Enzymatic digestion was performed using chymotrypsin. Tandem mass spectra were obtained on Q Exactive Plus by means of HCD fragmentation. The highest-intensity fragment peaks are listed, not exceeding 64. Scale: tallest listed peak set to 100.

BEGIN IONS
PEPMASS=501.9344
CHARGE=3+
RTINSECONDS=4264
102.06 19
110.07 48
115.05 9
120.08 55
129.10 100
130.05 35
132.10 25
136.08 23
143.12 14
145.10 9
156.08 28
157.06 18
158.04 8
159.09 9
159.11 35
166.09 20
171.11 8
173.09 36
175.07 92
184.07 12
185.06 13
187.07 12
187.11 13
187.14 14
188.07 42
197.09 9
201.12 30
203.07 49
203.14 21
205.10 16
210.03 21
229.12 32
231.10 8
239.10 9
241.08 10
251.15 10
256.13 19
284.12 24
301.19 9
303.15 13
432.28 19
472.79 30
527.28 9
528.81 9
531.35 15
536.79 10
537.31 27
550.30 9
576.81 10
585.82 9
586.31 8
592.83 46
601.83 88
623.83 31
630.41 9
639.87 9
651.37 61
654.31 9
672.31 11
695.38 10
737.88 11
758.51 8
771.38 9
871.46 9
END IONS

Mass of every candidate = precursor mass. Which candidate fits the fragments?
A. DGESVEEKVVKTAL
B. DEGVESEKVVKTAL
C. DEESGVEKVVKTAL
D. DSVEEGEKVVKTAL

Option: D; peptide: DSVEEGEKVVKTAL. For the b and y ions, the match counts are 6 for A, 6 for B, 6 for C and 11 for D.

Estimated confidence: very high
Identified fragments: 102.06 Imm-E | 132.10 y1 | 175.07 a2 | 185.06 b2-18 | 203.07 b2 | 203.14 y2 | 284.12 b3-18 | 301.19 KTA internal | 432.28 y4 | 472.79 y9^2 | 531.35 y5 | 537.31 y10^2 | 592.83 y11-18^2 | 601.83 y11^2 | 630.41 y6 | 651.37 y12^2 | 758.51 y7